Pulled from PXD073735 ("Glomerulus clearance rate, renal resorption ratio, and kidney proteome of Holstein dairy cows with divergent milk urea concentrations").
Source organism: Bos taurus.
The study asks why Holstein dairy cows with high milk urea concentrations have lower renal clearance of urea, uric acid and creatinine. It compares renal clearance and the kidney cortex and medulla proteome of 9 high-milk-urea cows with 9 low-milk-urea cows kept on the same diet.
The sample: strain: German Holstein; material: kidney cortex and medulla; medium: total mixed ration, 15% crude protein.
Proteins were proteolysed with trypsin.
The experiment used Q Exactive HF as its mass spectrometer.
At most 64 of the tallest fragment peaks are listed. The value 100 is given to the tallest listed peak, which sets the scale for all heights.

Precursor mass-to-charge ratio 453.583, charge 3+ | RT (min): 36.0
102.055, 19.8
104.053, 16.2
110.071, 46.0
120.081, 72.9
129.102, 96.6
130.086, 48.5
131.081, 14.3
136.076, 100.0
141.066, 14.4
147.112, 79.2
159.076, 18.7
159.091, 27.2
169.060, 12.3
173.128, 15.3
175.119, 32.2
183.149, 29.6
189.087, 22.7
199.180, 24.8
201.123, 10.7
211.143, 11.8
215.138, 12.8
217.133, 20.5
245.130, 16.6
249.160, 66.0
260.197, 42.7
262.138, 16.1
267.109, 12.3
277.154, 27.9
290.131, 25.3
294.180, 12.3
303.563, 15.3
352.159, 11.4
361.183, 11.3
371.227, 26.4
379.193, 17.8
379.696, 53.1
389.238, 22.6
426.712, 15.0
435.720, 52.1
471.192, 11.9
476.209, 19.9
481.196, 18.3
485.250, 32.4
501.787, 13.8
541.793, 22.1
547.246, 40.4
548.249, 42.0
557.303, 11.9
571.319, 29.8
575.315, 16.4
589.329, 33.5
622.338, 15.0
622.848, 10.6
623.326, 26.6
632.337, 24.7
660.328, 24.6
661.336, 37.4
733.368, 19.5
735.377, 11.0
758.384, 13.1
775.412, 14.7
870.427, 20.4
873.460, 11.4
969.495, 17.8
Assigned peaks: imm. E 102.055; imm. H 110.071; y1-H2O 129.102; y1-NH3 130.086; imm. Y 136.076; y1 147.112; a2 249.160; y2 262.138; b2 277.154; int. VHD 352.159; b7-H2O++ 426.712; b7++ 435.720; b8++ 485.250; y9++ 541.793; y10++ 623.326; y6 733.368; b7 870.427; b8 969.495
Sequences that fit:
1. IYIVHDEVKDK - 0.99
Elemental formula: C62H99N15O19; Explained intensity: 41%; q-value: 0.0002; Taxon: Bos taurus; Observed mass: 1357.727 Da